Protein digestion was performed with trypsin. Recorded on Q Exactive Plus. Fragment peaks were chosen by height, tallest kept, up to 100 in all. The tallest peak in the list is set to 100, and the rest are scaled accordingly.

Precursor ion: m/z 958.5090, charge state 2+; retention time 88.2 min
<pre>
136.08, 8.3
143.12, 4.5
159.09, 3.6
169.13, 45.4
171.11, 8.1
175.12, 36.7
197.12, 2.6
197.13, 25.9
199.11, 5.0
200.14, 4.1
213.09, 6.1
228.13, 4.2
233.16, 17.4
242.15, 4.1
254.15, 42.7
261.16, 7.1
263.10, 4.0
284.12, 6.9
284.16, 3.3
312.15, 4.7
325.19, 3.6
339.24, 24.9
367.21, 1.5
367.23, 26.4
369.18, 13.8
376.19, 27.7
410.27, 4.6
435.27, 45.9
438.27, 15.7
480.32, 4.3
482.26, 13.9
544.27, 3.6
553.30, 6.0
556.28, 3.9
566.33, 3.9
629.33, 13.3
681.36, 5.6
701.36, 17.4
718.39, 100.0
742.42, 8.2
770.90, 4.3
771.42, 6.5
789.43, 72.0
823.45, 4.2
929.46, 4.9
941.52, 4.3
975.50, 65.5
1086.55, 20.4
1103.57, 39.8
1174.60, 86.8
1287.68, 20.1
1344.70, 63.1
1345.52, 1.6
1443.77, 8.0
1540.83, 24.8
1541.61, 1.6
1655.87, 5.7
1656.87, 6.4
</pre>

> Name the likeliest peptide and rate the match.
IFDPVGLAQWAPADFLR
Match confidence: high

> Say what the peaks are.
mz,ion
143.12,internal-GL-CO
159.09,immonium W
169.13,internal-PV-CO
171.11,internal-GL
175.12,y1
197.13,internal-PV
213.09,internal-DP
233.16,a2
242.15,internal-GLA
254.15,internal-PVG
261.16,b2
263.10,internal-FD
284.12,internal-PAD
312.15,internal-DPV
367.23,internal-PVGL
369.18,internal-DPVG
376.19,b3
435.27,y3
438.27,internal-PVGLA
544.27,internal-PADFL
566.33,internal-PVGLAQ
629.33,b6
701.36,y6-NH3
718.39,y6
742.42,b7
771.42,y7-H2O
789.43,y7
941.52,b9
975.50,y8
1086.55,y9-NH3
1103.57,y9
1174.60,y10
1287.68,y11
1344.70,y12
1443.77,y13
1540.83,y14
1655.87,y15
1656.87,y15 isotope

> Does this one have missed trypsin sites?
None present.

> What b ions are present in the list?
b2, b3, b6, b7 and b9.

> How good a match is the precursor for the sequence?
Error +2.2 ppm vs. calculated m/z 958.5069.